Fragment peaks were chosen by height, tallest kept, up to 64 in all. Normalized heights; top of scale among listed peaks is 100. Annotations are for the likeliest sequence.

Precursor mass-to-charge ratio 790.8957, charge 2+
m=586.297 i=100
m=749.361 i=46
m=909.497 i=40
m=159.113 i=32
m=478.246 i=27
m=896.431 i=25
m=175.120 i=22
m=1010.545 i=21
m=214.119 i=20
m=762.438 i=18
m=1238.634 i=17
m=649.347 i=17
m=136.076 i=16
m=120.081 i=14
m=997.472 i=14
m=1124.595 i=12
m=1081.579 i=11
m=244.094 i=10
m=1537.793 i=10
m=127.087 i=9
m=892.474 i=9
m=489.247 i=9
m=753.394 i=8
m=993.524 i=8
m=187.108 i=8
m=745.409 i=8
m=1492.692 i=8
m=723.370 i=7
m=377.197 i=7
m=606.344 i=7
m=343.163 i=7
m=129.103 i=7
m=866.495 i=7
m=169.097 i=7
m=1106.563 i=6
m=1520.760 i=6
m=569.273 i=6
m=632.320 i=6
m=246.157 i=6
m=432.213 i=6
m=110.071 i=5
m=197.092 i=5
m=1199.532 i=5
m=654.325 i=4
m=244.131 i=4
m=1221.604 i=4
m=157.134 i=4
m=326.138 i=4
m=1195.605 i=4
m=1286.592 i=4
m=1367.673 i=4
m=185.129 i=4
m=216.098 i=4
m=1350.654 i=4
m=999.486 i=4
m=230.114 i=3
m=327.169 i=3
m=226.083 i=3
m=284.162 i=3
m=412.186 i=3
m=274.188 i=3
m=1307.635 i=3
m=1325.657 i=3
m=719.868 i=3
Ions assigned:
120.08 → imm. F
175.12 → y_1
197.09 → b_2-NH3
214.12 → b_2
246.16 → y_2
326.14 → b_3-NH3
343.16 → b_3
377.20 → y_3
478.25 → y_4
632.32 → y_5-NH3
649.35 → y_5
745.41 → y_6-NH3
762.44 → y_6
892.47 → y_7-NH3
909.50 → y_7
993.52 → y_8-NH3
1010.55 → y_8
1124.60 → y_9
1221.60 → y_10-NH3
1238.63 → y_10
1350.65 → y_11-NH3
1367.67 → y_11
Interpretation: VNENNTFLK[Carbamyl]TMAR, fairly confident, 90%
Molecular formula: C66H109N21O22S
Calculated mass: 1579.7777 Da
Error: -0.5 ppm
Share of listed intensity explained: 39%
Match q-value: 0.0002
From protein: Valine--tRNA ligase (valS, A0AB37VKY5)
Organism: Enterobacter cloacae
Order not shown by the fragments: V1-N2

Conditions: The specimen is from Enterobacter cloacae. Experimental condition: strain: ATCC 23355; material: cell lysate; extract: streptavidin enrichment of click-labelled proteins. Digest: trypsin. Measurements were performed with Q Exactive Plus as the instrument. Where isotope peaks gave a fragment's charge, it was converted to its singly charged m/z.